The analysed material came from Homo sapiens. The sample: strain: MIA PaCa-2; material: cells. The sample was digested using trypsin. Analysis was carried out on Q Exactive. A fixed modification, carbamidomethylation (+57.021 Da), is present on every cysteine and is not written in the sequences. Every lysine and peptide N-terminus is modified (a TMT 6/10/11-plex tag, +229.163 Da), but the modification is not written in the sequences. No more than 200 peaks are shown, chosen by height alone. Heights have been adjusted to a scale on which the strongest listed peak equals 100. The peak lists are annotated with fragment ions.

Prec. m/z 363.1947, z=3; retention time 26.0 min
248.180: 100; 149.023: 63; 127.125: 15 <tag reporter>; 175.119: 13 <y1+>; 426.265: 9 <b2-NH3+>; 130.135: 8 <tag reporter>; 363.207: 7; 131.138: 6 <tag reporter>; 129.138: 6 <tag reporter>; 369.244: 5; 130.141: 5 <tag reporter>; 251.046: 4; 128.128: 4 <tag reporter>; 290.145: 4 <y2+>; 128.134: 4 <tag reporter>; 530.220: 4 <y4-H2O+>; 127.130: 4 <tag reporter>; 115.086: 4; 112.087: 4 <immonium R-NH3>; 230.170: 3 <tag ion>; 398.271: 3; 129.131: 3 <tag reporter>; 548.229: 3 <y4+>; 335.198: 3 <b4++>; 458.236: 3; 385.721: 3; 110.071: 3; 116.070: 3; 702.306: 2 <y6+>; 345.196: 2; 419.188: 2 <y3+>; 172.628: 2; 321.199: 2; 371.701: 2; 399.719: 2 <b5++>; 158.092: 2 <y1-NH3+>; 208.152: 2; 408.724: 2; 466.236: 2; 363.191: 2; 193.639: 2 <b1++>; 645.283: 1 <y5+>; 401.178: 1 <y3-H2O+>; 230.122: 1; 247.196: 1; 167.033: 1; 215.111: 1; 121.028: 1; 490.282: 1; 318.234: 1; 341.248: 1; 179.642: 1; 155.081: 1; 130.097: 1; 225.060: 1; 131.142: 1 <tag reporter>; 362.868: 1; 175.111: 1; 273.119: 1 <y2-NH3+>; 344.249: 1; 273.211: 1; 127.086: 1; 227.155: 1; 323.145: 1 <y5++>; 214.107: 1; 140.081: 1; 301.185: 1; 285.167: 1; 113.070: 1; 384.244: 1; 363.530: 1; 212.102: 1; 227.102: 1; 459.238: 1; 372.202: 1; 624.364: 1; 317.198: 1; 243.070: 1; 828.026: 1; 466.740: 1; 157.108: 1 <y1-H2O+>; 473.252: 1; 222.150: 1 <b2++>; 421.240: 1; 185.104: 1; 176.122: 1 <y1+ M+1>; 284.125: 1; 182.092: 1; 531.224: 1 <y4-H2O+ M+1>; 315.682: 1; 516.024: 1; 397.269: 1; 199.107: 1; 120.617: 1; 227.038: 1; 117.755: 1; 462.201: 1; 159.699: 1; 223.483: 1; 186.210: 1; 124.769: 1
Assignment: RGPEEDR
How sure: very high
Modified residues: only the fixed ones | Calculated mass: 1086.5621 Da | Mass error: +0.2 ppm | Explained intensity: 31% | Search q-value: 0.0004 | Taxon: Homo sapiens | Observed mass: 1086.562 Da